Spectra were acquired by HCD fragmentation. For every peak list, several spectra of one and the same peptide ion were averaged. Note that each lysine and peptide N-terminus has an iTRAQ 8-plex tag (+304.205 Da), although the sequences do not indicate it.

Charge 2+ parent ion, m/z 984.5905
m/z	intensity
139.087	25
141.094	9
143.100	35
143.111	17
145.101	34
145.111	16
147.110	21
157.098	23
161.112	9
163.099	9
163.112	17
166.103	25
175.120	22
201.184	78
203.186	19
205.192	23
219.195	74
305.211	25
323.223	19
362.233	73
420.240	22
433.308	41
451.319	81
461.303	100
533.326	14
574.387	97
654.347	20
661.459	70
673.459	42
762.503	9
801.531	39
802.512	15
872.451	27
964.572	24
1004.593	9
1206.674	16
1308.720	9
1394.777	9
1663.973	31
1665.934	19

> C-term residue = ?
Lysine (K)

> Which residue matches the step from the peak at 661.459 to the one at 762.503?
The interval measures 101.044 and matches threonine (T), residue mass 101.048.

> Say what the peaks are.
451.319 [y1+ +K]; 661.459 [y3+ +PL]; 762.503 [y4+ +T]; 1004.593 [y7+ +GGQ]; 1394.777 [y10+ +VQY]; 362.233 [b1+ +G]; 461.303 [b2+ +V]; 574.387 [b3+ +I]; 673.459 [b4+ +V]; 801.531 [b5+ +Q]; 964.572 [b6+ +Y]; 1206.674 [b9+ +GGQ]; 433.308 [a2+]; 305.211 [intact tag]

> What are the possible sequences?
GVIVQYGGQTPLK
Estimated confidence: 99%